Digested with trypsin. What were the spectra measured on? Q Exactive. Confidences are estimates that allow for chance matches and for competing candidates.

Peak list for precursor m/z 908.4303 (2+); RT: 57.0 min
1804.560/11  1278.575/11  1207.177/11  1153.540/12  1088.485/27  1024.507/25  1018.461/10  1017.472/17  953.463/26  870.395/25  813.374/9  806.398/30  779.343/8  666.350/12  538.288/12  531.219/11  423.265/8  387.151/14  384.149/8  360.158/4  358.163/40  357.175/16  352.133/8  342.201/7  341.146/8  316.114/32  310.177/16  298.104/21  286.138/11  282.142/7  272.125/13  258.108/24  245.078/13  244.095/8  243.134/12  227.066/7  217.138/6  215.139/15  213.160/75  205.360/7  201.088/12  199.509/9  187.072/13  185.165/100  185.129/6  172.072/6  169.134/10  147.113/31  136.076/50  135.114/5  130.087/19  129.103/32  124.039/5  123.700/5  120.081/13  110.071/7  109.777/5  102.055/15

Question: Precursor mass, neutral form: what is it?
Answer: The value is 1814.846 Da, the product of (m/z − 1.00728) and 2.

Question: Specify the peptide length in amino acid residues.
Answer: It has 16 residues.

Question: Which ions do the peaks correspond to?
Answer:
147.113,y1
310.177,y2
423.265,y3
538.288,y4
666.350,y5
813.374,y6
870.395,y7
1017.472,y8
213.160,b2
342.201,b3
1278.575,b12
129.103,y1-H2O
130.087,y1-NH3
1024.507,y9-CH4SO
185.165,a2
187.072,int. DA
201.088,int. AE
215.139,int. LE-CO
227.066,int. ED-H2O
243.134,int. LE
244.095,int. QD
245.078,int. ED
258.108,int. DAA
272.125,int. AAE
298.104,int. EDA-H2O
316.114,int. EDA
352.133,int. FGM[Oxidation]
357.175,int. QDL
358.163,int. LED
387.151,int. EDAA
102.055,imm E
120.081,imm F
136.076,imm Y

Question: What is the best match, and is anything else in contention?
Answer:
1. VLEDAAEAFGM[Oxidation]QDLYK: almost certain

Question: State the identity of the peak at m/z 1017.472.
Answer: The peak at m/z 1017.472 is the ion y8, which here means the last 8 residues (FGMQDLYK), charge 1+.

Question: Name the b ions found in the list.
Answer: b2, b3 and b12.

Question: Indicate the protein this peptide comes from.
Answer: DegT/DnrJ/EryC1/StrS family aminotransferase (FUT82_08610, A0AAE6IU98, Treponema phagedenis), residues 154 to 169; it is shared, with other genes numbering 1.